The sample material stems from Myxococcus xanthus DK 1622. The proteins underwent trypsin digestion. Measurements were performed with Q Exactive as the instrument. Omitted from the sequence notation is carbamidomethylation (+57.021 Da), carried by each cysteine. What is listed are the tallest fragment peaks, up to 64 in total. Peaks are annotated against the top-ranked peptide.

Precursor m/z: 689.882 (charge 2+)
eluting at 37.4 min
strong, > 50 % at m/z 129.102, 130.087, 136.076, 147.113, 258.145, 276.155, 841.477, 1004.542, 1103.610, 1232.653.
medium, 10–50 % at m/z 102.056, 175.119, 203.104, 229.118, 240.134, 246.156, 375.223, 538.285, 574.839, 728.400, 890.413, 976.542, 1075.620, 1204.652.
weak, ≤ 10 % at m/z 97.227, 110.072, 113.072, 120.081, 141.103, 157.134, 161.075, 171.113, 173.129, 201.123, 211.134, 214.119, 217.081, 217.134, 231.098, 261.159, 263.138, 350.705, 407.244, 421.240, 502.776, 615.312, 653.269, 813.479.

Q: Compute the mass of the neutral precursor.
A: M = (m/z − 1.00728) × 2 = 1377.749 Da.

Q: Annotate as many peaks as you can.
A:
| m/z | ion |
|---|---|
| 147.113 | y(1)+ +K |
| 276.155 | y(2)+ +E |
| 375.223 | y(3)+ +V |
| 538.285 | y(4)+ +Y |
| 574.839 | y(9)++ |
| 231.098 | b(2)+ +TE |
| 615.312 | b(5)+ +LRD |
| 728.400 | b(6)+ +L |
| 841.477 | b(7)+ +I |
| 421.240 | b(7)++ |
| 1004.542 | b(8)+ +Y |
| 502.776 | b(8)++ |
| 1103.610 | b(9)+ +V |
| 1232.653 | b(10)+ +E |
| 129.102 | y(1)-H2O+ |
| 130.087 | y(1)-NH3+ |
| 258.145 | y(2)-H2O+ |
| 203.104 | a(2)+ |
| 813.479 | a(7)+ |
| 976.542 | a(8)+ |
| 1075.620 | a(9)+ |
| 1204.652 | a(10)+ |
| 201.123 | int DL-CO |
| 229.118 | int DL |
| 263.138 | int YV |
| 102.056 | Imm-E |
| 136.076 | Imm-Y |

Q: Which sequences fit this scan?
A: TELRDLIYVEK
Reliability: 99%

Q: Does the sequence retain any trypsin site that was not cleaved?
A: 1 in total, after R4.

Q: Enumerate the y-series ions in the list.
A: y1, y2, y3, y4 and y9.

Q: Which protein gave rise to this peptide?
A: Outer membrane beta-barrel domain-containing protein (MXAN_2540, Q1D9B4), residues 219 to 229.